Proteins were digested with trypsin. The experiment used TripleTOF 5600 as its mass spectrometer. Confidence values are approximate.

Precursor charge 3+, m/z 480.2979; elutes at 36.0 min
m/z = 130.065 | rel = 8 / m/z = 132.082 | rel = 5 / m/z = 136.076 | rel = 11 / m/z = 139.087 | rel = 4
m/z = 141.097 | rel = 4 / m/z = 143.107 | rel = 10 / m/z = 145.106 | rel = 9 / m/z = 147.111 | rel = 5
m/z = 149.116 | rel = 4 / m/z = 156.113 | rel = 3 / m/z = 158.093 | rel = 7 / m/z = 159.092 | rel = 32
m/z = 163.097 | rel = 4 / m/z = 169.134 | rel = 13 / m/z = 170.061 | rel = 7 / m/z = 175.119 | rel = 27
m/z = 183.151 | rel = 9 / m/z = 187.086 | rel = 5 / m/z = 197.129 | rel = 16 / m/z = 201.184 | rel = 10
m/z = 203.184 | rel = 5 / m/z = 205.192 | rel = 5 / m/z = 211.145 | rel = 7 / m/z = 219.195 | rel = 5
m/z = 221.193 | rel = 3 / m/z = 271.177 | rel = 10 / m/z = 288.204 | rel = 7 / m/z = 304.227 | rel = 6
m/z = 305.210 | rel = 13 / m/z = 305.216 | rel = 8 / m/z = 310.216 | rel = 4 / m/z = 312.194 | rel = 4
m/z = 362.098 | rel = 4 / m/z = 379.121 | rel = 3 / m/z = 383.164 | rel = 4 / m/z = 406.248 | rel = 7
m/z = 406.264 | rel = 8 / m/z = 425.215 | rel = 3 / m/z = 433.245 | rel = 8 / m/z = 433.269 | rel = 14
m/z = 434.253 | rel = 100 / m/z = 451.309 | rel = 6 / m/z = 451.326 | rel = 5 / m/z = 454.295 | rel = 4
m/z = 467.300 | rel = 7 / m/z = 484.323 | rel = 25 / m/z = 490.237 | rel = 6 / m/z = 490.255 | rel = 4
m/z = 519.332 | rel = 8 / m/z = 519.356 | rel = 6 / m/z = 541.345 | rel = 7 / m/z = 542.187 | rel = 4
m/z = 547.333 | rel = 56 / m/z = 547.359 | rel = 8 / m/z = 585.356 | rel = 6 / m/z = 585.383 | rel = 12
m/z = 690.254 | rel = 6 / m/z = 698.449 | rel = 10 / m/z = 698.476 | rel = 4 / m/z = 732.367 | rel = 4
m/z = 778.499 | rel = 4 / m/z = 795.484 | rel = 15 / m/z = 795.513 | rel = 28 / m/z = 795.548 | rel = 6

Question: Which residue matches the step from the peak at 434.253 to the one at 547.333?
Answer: The gap is 113.080, which matches leucine or isoleucine (L/I), residue mass 113.084.

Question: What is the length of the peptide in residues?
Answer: Number of residues: 10.

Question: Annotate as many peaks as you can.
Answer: 175.119 -> y1; 288.204 -> y2; 484.323 -> y4; 585.383 -> y5; 698.449 -> y6; 795.513 -> y7; 434.253 -> b1; 547.333 -> b2; 158.093 -> y1-NH3; 271.177 -> y2-NH3; 467.300 -> y4-NH3; 406.264 -> a1; 169.134 -> int PV-CO; 183.151 -> int LP-CO; 197.129 -> int PV; 211.145 -> int LP; 312.194 -> int PLT; 305.210 -> tag ion

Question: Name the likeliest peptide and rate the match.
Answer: {"[+304.2054]-ELPPLTPVLR": 0.90}

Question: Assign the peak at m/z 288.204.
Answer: It is y2 at m/z 288.204: the last 2 residues (LR), charge 1+.

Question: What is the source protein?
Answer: Integrin subunit alpha 9 (ITGA9, A0ABI7WT16), residues 592 to 601.

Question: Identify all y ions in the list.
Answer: y1, y2, y4, y5, y6 and y7.

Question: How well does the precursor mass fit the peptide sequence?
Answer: Calculated m/z 480.3027 implies an error of -9.9 ppm.